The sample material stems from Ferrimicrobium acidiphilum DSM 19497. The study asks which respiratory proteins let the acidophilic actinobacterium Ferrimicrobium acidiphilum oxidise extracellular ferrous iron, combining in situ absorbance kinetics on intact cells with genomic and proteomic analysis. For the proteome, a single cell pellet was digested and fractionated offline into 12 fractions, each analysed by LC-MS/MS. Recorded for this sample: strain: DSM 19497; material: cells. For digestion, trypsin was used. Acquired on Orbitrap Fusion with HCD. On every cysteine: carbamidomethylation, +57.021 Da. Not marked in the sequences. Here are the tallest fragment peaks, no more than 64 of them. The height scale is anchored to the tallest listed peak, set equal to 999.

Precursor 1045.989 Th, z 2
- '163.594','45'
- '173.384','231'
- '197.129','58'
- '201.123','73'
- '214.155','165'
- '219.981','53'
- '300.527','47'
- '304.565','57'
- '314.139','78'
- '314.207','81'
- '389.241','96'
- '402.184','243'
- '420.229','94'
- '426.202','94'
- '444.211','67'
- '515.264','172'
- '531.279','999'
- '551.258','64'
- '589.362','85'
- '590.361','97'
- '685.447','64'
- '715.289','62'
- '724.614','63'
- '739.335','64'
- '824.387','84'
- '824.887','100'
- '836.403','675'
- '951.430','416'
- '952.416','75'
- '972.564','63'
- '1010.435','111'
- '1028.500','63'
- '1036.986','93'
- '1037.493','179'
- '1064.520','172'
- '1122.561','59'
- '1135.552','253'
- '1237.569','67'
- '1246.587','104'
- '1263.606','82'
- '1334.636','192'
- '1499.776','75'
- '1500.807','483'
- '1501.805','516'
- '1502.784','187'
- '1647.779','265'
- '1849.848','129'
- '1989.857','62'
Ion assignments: 420.229 is y3 +CLK | 551.258 is y4 +M | 739.335 is y6 +TS | 836.403 is y7 +P | 951.430 is y8 +D | 1064.520 is y9 +I | 1135.552 is y10 +A | 1263.606 is y11 +Q | 1334.636 is y12 +A | 1647.779 is y15 +PSE | 824.387 is y15 2+ | 1849.848 is y17 +SD | 444.211 is b4 | 1246.587 is y11-NH3 | 426.202 is b4-H2O | 1010.435 is b10-NH3 | 1122.561 is b11-H2O | 1237.569 is b12-H2O | 214.155 is a2 | 1036.986 is p-H2O 2+ | 1037.493 is p-NH3 2+ | 201.123 is int(IS) | 824.887 is y15 2+ M+1
Possible peptides: {"QISDPSEAQAIDPTSMCLK": 0.99}
Cleavages seen: 11 of 18 | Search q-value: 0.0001 | Protein match: Electron transfer flavoprotein subunit beta (etfB2, A0A0D8FTU7) | Residues whose order the peaks leave open: Q1-I2, S3-D4, P5-E7, T14-S15, C17-K19